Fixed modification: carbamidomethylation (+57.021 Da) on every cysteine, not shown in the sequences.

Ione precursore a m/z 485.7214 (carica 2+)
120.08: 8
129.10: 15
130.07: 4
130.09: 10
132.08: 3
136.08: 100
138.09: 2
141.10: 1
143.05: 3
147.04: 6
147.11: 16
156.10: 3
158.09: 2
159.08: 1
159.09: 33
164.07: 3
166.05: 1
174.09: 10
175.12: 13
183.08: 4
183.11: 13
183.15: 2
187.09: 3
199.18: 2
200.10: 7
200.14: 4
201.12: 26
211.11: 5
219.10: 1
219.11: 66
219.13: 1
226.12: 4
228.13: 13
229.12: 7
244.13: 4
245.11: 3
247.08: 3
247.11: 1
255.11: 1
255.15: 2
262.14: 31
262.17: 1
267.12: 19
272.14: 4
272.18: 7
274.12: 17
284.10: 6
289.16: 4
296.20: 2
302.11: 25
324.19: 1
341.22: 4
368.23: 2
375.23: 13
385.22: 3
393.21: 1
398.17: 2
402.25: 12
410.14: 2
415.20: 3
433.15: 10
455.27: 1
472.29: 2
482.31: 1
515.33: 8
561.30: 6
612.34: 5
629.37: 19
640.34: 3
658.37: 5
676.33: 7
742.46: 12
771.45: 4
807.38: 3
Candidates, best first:
* YMDWIDK (99%)
Modifications: none; Elemental formula: C45H63N9O13S; Precursor mass error: +1.7 ppm; Intensity explained: 42%; Bonds covered: 6 of 6; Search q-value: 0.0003; Protein: Mannosylglycerate hydrolase MGH1-like glycoside hydrolase domain-containing protein (TDE_0996, Q73P04); Protein positions: 146-152; Taxon: Treponema denticola; Order not shown by the fragments: none
Fragment assignments: 136.08 -> imm. Y; 159.09 -> imm. W; 262.14 -> y2; 267.12 -> a2; 147.11 -> y1; 129.10 -> y1-H2O; 375.23 -> y3; 130.09 -> y1-NH3; 433.15 -> int MDW; 676.33 -> y5; 561.30 -> y4; 244.13 -> y2-H2O; 807.38 -> y6; 245.11 -> y2-NH3; 415.20 -> int DWI; 410.14 -> b3

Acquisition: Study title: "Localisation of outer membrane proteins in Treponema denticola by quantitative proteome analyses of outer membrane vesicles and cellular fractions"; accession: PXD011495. Origin (species): Treponema denticola ATCC 35405. Experimental condition: strain: ATCC 35405. Digested with trypsin. Spectra were acquired by HCD fragmentation; the instrument was Q Exactive.